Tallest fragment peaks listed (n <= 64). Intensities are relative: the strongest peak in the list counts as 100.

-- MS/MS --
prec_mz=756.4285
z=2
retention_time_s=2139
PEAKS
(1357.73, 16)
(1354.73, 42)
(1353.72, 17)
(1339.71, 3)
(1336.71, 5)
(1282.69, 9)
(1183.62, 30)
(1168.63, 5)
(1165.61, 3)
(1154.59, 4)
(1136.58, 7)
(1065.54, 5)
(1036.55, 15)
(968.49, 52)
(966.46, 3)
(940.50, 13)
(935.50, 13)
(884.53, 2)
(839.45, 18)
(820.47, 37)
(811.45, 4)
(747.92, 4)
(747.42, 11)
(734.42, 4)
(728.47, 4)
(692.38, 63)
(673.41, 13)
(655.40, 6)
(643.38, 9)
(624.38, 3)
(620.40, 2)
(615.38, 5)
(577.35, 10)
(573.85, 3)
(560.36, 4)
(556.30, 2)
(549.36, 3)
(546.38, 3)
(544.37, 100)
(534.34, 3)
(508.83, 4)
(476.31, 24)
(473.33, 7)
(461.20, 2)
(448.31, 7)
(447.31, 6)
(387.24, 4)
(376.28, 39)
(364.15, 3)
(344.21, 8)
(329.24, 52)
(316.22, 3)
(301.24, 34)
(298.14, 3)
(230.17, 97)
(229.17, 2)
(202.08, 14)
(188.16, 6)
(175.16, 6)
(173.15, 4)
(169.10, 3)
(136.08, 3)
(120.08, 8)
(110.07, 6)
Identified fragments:
376.28: y1 +K[+229.1629]
447.31: y2 +A
544.37: y3 +P
673.41: y4 +E
820.47: y5 +F
935.50: y6 +D
1036.55: y7 +T
1183.62: y8 +F
329.24: b1 +[+229.1629]-V
476.31: b2 +F
577.35: b3 +T
692.38: b4 +D
839.45: b5 +F
968.49: b6 +E
1065.54: b7 +P
1136.58: b8 +A
655.40: y4-H2O
1165.61: y8-H2O
301.24: a1
448.31: a2
549.36: a3
811.45: a5
940.50: a6
747.42: precursor-H2O++
747.92: precursor-NH3++
169.10: int PA
298.14: int EPA
364.15: int FTD
120.08: immonium F
230.17: intact tag
Hits: {"[+229.1629]-VFTDFEPAK[+229.1629]": "99%"}
Molecular formula: C66[13C]8H112N12[15N]2O19
Calculated mass: 1510.8437 Da
Intensity explained: 76%
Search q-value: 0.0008
Source protein: Tricorn protease homolog (EU348_13715, A0A411DP80)
Residues: 623-631
Precursor neutral mass: 1510.842 Da
Order not shown by the fragments: none

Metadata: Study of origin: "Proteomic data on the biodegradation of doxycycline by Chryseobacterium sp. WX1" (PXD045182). The biological material was derived from Chryseobacterium sp. P567. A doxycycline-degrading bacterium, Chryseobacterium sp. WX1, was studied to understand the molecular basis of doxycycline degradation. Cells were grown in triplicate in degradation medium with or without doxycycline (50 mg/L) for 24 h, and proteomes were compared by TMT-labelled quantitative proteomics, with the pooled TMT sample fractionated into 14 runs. Sample conditions: strain: WX1; material: cells; time: 24 h; medium: doxycycline degradation medium. Proteins were digested with trypsin. MS instrument: Orbitrap Exploris 480 | fragmentation: HCD.